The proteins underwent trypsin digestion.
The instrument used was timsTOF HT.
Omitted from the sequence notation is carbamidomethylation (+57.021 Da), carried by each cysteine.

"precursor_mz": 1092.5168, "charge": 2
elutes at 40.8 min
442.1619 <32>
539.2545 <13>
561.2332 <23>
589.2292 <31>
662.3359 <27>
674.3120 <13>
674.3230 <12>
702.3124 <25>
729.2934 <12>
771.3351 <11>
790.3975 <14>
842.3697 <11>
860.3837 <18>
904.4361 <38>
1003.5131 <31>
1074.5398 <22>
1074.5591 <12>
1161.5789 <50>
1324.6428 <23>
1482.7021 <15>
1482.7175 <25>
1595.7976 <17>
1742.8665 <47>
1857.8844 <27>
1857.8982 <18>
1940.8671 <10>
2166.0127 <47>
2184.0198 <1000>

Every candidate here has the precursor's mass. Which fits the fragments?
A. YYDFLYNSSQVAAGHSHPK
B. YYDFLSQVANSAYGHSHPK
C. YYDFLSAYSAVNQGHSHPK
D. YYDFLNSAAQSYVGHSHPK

C, that is, YYDFLSAYSAVNQGHSHPK.

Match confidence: 0.99
Peaks accounted for: 442.1619 is b_3; 539.2545 is int. YDFL; 561.2332 is a_4; 589.2292 is b_4; 662.3359 is y_6; 674.3230 is a_5; 702.3124 is b_5; 771.3351 is b_6-H2O; 790.3975 is y_7; 842.3697 is b_7-H2O; 860.3837 is b_7; 904.4361 is y_8; 1003.5131 is y_9; 1074.5398 is y_10; 1161.5789 is y_11; 1324.6428 is y_12; 1482.7021 is y_14; 1595.7976 is y_15; 1742.8665 is y_16; 1857.8844 is y_17; 1940.8671 is b_17; 2184.0198 is prec